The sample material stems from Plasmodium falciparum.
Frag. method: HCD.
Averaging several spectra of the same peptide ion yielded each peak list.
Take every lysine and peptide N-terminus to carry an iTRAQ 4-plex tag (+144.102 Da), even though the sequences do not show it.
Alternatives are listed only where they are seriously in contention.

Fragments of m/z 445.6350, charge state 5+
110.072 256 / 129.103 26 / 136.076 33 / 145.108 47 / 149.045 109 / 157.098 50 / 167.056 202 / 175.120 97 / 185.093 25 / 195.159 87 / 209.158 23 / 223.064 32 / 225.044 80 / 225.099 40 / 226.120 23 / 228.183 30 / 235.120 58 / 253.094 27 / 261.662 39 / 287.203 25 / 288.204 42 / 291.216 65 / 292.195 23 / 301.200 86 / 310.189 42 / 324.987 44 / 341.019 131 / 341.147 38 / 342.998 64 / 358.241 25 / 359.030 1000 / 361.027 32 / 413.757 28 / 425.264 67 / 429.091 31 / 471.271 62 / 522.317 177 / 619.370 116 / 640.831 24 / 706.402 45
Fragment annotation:
- y1+, 175.12
- y2+, 288.20
- y3+, 425.26
- y4+, 522.32
- y4++, 261.66
- y5+, 619.37
- y5++, 310.19
- y6+, 706.40
- b1++, 209.16
- b3++, 301.20
- b5++, 413.76
- b6++, 471.27
- b9++, 640.83
- b3-H2O++, 292.20
- internal-PQD, 341.15
- H immonium, 110.07
- intact tag, 145.11
Candidates:
  KPSPQDSHDTHSPPHLR - 0.99
Modified residues: only the fixed ones; Molecular formula: C90[13C]6H150N30[15N]2O29; Calculated mass: 2223.1388 Da; Cleavages seen: 11 of 16; Order taken from the database: P2-S3, P4-Q5, S7-D9, T10-H11